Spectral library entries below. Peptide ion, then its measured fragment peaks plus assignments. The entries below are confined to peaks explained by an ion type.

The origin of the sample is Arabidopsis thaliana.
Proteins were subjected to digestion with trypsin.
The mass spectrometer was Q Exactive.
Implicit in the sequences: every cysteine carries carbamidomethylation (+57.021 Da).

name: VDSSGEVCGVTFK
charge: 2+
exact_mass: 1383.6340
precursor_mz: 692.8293
mz: [129.104,147.114,187.108,215.103,294.184,302.139,395.231,446.175,551.324,711.354,810.420,996.494,1083.517,1170.547,1285.570]
intensity: [0.27,0.13,0.38,1.00,0.17,0.12,0.42,0.10,0.19,0.74,0.58,0.61,0.17,0.47,0.37]
ann: ["y1-H2O+","y1+","a2+","b2+","y2+","b3+","y3+","int(GEVC)","y5+","y6+","y7+","y9+","y10+","y11+","y12+"]
Probability: 0.99

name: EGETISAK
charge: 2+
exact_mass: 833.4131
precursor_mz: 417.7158
mz: [129.103,130.087,147.114,159.077,169.061,187.072,187.146,201.125,203.104,213.089,215.141,218.151,231.098,298.106,305.184,399.151,400.260,519.320,630.346,648.356,705.378]
intensity: [0.70,0.38,0.90,0.06,0.30,0.13,0.57,0.04,0.30,0.10,0.17,0.30,0.22,0.12,1.00,0.14,0.38,0.32,0.12,0.06,0.04]
ann: ["y1-H2O+","y1-NH3+","y1+","a2+","b2-H2O+","b2+","int(TI-CO)","y2-NH3+","int(ET-CO)","int(ET-H2O)","int(TI)","y2+","int(ET)","b3-H2O+","y3+","b4-H2O+","y4-H2O+","y5+","y6-H2O+","y6+","y7+"]
Probability: 0.99

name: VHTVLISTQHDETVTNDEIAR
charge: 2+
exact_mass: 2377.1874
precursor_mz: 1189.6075
mz: [175.120,237.136,239.116,314.209,320.176,338.183,359.243,419.242,437.253,451.270,488.284,522.341,532.327,550.338,635.429,645.413,663.420,717.360,732.442,750.458,818.408,914.951,917.472,961.553,971.486,971.987,979.563,1018.522,1021.026,1062.519,1063.043,1071.545,1116.624,1140.066,1147.570,1180.592,1181.098,1262.589,1360.706,1361.713,1399.646,1510.689,1527.706,1628.750,1698.755,1715.797,1828.884,1941.986,2041.033,2142.053]
intensity: [0.11,0.39,0.05,0.04,0.20,0.40,0.04,0.26,0.24,0.04,0.31,0.12,0.15,0.64,0.04,0.18,0.36,0.05,0.07,0.11,0.21,0.05,0.05,0.05,0.06,0.10,0.13,0.20,0.05,0.04,0.05,0.24,0.05,0.06,0.29,0.16,0.33,0.34,0.04,0.04,0.39,0.06,0.20,0.26,0.10,1.00,0.37,0.31,0.05,0.05]
ann: ["y1+","b2+","int(HT)","int(TVL)","b3-H2O+","b3+","y3+","b4-H2O+","b4+","int(HTVL)","y4+","a5+","b5-H2O+","b5+","a6+","b6-H2O+","b6+","y6+","b7-H2O+","b7+","y7+","y16++","y8+","b9-H2O+","y17++","y17++ isotope","b9+","y9+","y18++","y19-H2O++","y19-NH3++","y19++","b10+","y20++","y10+","p-H2O++","p-NH3++","y11+","b12+","b12+ isotope","y12+","y13-NH3+","y13+","y14+","y15-NH3+","y15+","y16+","y17+","y18+","y19+"]
Probability: 0.99

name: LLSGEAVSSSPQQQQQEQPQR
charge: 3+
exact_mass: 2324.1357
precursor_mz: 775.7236
mz: [175.120,199.182,226.120,227.176,240.098,257.126,258.109,274.105,345.142,354.179,383.205,387.190,400.232,482.240,510.279,528.293,571.307,610.297,657.334,670.380,697.853,767.383,768.365,785.393,895.435,896.430,913.454,1024.486,1041.515,1152.550,1169.571,1394.674]
intensity: [0.26,0.25,0.29,0.12,0.12,0.08,0.04,0.09,0.16,0.19,0.09,0.07,1.00,0.09,0.05,0.29,0.12,0.04,0.27,0.09,0.18,0.04,0.08,0.30,0.08,0.13,0.39,0.08,0.27,0.04,0.16,0.08]
ann: ["y1+","a2+","int(PQ)","b2+","int(QE-H2O)","int(QQ)","int(QE)","int(SGE)","int(SGEA)","int(PQQ)","y3-NH3+","int(LSGE)","y3+","int(PQQQ)","y4-H2O+","y4+","b6+","int(PQQQQ)","y5+","b7+","y11++","y6-H2O+","y6-NH3+","y6+","y7-H2O+","y7-NH3+","y7+","y8-NH3+","y8+","y9-NH3+","y9+","y11+"]
Probability: 0.99